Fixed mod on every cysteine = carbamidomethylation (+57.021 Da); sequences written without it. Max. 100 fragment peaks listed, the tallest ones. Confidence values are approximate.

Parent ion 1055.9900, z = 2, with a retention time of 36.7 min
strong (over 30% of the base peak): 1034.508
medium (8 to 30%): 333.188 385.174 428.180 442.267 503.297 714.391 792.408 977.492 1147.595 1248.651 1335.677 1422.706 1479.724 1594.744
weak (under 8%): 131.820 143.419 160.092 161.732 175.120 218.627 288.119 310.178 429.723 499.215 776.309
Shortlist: {"SASEAADGSSTLGGGAGTMGLSAR": "near certain, 99%"}
Elemental formula: C82H139N27O36S | Theoretical neutral mass: 2109.9597 Da | Cleavages seen: 12 of 23 | Precursor neutral mass: 2109.965 Da | Residues the ladder does not order: S1-A6, G14-A16, G17-M19, G20-L21, S22-A23
Fragment annotation: y1+ = 175.120; internal-ASE = 288.119; y3+ = 333.188; b5-H2O+ = 428.180; b6-H2O+ = 499.215; y5+ = 503.297; b9+ = 776.309; y8+ = 792.408; y11+ = 977.492; y12+ = 1034.508; y13+ = 1147.595; y14+ = 1248.651; y15+ = 1335.677; y16+ = 1422.706; y17+ = 1479.724; y18+ = 1594.744

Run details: The sample analysed here came from Homo sapiens. Fragment ions were generated by HCD.